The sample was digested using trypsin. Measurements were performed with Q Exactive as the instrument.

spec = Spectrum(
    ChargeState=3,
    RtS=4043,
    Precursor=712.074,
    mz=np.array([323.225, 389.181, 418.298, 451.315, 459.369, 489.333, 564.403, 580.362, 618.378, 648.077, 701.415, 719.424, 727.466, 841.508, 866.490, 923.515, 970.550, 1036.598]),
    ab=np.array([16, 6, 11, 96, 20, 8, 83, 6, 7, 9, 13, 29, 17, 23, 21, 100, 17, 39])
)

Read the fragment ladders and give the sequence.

For the precursor at m/z 712.074 in charge state 3+, the neutral mass is 2133.200 Da.

y ladder from the C-terminus, baseline water + proton = 19.018:
y1 451.315: +432.297 = K(+304.21)
y2 564.403: +113.088 = L/I
y3 727.466: +163.063 = Y
y4 841.508: +114.042 = N
y5 970.550: +129.042 = E
Final y -> MH+: 1163.66 = a stretch that the mass alone does not identify

b-ion series, N-terminus onward, starting at 1.007 (a proton):
b1 418.298: +417.291 = L/I with the terminal +304.21
b2 489.333: +71.035 = A
b3 618.378: +129.045 = E
b4 719.424: +101.046 = T
b5 866.490: +147.066 = F
b6 923.515: +57.025 = G
b7 1036.598: +113.083 = L/I

Given the precursor mass, the b ion at 1036.598 and the y ion at 970.550 break bonds that are 128.07 apart: Q

The peptide matched here is [+304.2071]-IAETFGLQENYIK[+304.2071]; its mass is calculated as 2133.197 Da. The mass differences alone cannot distinguish L from I.

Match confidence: near certain
Ions assigned: 418.30 b1, 451.32 y1, 489.33 b2, 564.40 y2, 618.38 b3, 701.42 b4-H2O, 719.42 b4, 727.47 y3, 841.51 y4, 866.49 b5, 923.52 b6, 970.55 y5, 1036.60 b7